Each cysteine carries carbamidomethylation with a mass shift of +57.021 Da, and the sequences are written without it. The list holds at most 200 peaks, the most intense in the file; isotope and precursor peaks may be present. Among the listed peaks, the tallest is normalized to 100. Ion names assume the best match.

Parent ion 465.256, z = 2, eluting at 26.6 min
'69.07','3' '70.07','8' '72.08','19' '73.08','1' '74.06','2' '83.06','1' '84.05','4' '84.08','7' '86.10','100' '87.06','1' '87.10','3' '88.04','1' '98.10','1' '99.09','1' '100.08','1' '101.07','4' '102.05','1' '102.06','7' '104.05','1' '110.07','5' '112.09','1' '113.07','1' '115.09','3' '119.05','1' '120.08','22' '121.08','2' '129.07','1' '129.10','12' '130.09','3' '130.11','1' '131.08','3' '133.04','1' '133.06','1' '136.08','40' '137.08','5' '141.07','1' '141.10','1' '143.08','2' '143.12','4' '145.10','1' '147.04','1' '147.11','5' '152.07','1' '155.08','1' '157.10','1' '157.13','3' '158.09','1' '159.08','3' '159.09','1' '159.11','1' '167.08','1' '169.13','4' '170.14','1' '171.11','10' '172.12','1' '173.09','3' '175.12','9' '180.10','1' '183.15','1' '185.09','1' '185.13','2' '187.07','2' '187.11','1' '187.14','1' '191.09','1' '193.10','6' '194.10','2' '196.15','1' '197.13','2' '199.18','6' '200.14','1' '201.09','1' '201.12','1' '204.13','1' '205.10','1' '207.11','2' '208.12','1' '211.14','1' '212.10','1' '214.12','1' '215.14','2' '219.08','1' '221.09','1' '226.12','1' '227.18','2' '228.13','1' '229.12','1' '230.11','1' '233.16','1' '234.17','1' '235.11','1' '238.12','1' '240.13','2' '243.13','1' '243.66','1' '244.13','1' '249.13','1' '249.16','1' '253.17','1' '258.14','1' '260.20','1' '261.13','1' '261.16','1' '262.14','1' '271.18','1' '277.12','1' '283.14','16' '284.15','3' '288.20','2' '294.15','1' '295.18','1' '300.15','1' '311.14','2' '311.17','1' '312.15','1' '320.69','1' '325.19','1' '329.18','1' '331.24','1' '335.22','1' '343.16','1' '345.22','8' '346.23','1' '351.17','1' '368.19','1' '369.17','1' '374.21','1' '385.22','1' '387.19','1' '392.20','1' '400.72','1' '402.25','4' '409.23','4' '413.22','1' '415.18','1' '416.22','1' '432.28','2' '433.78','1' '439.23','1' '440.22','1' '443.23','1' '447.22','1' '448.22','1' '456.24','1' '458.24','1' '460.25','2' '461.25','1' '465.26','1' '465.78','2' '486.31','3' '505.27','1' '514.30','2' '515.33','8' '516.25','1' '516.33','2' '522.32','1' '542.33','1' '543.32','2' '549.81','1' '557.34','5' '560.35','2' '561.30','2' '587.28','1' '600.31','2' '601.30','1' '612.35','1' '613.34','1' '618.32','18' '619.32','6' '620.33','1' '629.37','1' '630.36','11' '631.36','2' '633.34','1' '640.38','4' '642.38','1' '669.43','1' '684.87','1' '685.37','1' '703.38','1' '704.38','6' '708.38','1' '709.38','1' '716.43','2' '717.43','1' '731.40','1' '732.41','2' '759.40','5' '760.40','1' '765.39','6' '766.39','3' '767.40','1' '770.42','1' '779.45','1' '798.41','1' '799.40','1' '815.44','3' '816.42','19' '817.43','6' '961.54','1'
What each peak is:
175.12  y1
288.20  y2
402.25  y3
515.33  y4
630.36  y5
759.40  y6
816.42  y7
171.11  b2
300.15  b3
415.18  b4
158.09  y1-NH3
271.18  y2-NH3
385.22  y3-NH3
798.41  y7-H2O
799.40  y7-NH3
143.12  a2
387.19  a4
465.26  prec²⁺
343.16  N[+0.9840]IN internal
456.24  N[+0.9840]INI internal
84.05  Imm-E-H2O
86.10  Imm-L/I
87.06  Imm-N
102.06  Imm-E
112.09  Imm-R-NH3
87.10  Imm-L/I+i
172.12  b2+i
516.33  y4+i
631.36  y5+i
760.40  y6+i
817.43  y7+i
Shortlist:
1. IGEN[+0.9840]INIR 99%
Share of listed intensity explained: 36% | Bond coverage: 7 of 7 | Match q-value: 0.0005 | Protein: Elongation factor Ts (tsf, Q7N8P6) | Observed mass: 928.497 Da

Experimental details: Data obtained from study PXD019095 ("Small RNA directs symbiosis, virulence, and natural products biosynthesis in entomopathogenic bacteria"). The specimen is from Photorhabdus laumondii. Cell pellets lysed in deoxycholate buffer, reduced with TCEP, alkylated with chloroacetamide, trypsin digested, desalted on C18 spin columns; nanoLC C18 30 min gradient on Q Exactive Plus, label-free quantification. The sample was digested using trypsin.